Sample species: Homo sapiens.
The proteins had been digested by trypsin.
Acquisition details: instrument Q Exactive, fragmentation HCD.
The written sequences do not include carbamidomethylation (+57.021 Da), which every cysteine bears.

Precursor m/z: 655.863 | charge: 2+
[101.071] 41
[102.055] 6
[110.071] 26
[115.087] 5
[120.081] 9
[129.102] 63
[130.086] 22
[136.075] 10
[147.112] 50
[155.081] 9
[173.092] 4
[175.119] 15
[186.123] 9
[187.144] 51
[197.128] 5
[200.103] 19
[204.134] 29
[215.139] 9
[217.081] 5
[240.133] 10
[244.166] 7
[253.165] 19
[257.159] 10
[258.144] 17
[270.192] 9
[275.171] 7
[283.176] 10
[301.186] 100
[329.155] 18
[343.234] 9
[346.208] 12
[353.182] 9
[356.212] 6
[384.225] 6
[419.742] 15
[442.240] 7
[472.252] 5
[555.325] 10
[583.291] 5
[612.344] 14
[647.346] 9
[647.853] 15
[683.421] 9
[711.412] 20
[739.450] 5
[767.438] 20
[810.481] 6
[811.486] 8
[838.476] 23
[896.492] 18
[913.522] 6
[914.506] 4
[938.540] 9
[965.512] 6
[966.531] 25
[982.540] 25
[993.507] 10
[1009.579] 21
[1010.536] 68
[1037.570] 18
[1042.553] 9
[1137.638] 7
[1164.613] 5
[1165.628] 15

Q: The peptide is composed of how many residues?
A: Peptide length = 13 residues.

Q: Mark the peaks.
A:
y1 +K: 147.112
y2 +G: 204.134
y3 +P: 301.186
y5 +GN: 472.252
b3 +RGD: 329.155
b4 +I: 442.240
b5 +I: 555.325
b6 +G: 612.344
b7 +V: 711.412
b7++: 356.212
b9 +QG: 896.492
b10 +N: 1010.536
b12 +PG: 1164.613
y1-H2O: 129.102
y1-NH3: 130.086
y2-H2O: 186.123
y3-H2O: 283.176
b10-NH3: 993.507
a7: 683.421
a10: 982.540
parent-NH3++: 647.346
immonium Q: 101.071
parent-NH3++ isotope: 647.853

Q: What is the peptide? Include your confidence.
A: RGDIIGVQGNPGK
Match confidence: 99%
Other contenders: none close

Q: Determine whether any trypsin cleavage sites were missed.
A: Missed after R1; count 1.

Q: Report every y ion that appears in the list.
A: y1, y2, y3 and y5.

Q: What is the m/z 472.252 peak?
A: Identity of m/z 472.252: y5 - the last 5 residues (GNPGK), charge 1+.